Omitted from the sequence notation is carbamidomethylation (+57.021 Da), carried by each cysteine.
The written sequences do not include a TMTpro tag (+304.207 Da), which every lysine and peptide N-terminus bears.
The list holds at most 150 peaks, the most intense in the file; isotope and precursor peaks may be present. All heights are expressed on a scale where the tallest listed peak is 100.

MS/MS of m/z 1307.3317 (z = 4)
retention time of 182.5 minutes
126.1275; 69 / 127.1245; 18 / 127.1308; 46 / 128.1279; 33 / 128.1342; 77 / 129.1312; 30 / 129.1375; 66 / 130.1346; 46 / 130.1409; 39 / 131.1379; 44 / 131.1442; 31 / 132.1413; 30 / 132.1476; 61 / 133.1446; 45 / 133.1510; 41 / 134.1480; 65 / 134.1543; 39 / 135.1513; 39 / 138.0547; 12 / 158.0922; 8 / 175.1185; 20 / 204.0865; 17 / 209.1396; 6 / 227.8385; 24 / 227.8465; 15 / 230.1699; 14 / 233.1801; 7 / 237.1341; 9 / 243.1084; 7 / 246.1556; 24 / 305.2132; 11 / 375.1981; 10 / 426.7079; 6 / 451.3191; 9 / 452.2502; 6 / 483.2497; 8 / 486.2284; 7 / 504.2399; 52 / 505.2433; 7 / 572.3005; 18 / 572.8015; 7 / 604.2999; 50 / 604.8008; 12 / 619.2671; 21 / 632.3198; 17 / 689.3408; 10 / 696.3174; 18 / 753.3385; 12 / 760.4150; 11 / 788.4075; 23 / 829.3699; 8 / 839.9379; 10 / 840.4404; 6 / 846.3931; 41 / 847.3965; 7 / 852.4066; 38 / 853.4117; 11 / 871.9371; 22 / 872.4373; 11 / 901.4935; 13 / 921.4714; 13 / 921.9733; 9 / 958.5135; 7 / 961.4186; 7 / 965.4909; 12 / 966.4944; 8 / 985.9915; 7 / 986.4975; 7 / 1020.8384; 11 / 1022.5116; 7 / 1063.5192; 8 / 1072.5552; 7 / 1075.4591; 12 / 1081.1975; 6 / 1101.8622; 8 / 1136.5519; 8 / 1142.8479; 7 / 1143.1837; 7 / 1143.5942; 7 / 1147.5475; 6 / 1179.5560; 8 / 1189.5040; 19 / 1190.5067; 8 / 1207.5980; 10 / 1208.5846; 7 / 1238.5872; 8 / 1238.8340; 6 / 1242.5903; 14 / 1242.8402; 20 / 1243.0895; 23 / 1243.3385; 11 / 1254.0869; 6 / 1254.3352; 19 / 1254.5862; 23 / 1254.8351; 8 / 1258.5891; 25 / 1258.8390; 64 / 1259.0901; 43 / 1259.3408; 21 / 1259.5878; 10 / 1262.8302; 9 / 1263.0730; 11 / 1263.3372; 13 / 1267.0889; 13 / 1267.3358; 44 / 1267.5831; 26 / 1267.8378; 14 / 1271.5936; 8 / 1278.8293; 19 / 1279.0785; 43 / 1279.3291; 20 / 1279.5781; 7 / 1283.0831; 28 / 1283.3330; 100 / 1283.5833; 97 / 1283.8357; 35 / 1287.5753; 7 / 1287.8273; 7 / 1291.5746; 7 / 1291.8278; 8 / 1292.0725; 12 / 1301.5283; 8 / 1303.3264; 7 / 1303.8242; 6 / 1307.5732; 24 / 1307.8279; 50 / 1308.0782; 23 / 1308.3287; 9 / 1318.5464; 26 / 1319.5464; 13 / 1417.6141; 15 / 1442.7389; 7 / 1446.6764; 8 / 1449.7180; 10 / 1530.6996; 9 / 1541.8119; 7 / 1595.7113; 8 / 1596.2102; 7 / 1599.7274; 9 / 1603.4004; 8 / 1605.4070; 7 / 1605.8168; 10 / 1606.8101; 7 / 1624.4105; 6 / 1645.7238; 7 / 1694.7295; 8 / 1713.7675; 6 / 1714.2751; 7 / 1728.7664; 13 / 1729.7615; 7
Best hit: M[+15.9949]ENGVLGNALEGVHVEEEEGEKT[+79.9663]EDES[+79.9663]LVENNDNIDEEAR 0.90
Matched intensity: 42%
Bonds covered: 13 of 39
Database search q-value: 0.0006
Protein: Nuclear autoantigenic sperm protein (NASP, P49321)
Position in protein: 101-140
Observed mass: 5225.298 Da
Residues the ladder does not order: E2-S27, N34-I35
What each peak is:
126.13: reporter ion
127.12: reporter ion
127.13: reporter ion
128.13: reporter ion
128.13: reporter ion
129.13: reporter ion
129.14: reporter ion
130.13: reporter ion
130.14: reporter ion
131.14: reporter ion
131.14: reporter ion
132.14: reporter ion
132.15: reporter ion
133.14: reporter ion
133.15: reporter ion
134.15: reporter ion
134.15: reporter ion
135.15: reporter ion
158.09: y(1)-NH3+
175.12: y(1)+
243.11: int GNA
246.16: y(2)+
305.21: intact tag
375.20: y(3)+
452.25: b(1)+
486.23: y(4)-H2O+
504.24: y(4)+
505.24: y(4)+ isotope
619.27: y(5)+
829.37: y(7)-NH3+
846.39: y(7)+
847.40: y(7)+ isotope
961.42: y(8)+
1075.46: y(9)+
1189.50: y(10)+
1190.51: y(10)+ isotope
1301.53: y(11)-NH3+
1318.55: y(11)+
1319.55: y(11)+ isotope
1417.61: y(12)+
1530.70: y(13)+
1599.73: y(14)-H3PO4+
1728.77: y(15)-H3PO4+
1729.76: y(15)-H3PO4+ isotope

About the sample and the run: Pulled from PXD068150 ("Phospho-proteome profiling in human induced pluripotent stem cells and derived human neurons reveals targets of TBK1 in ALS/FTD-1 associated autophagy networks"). The sample was obtained from Homo sapiens. Sample conditions: method: TMTpro 18-plex, Orbitrap HCD MS2. Digested with trypsin. Fragment ions were generated by HCD.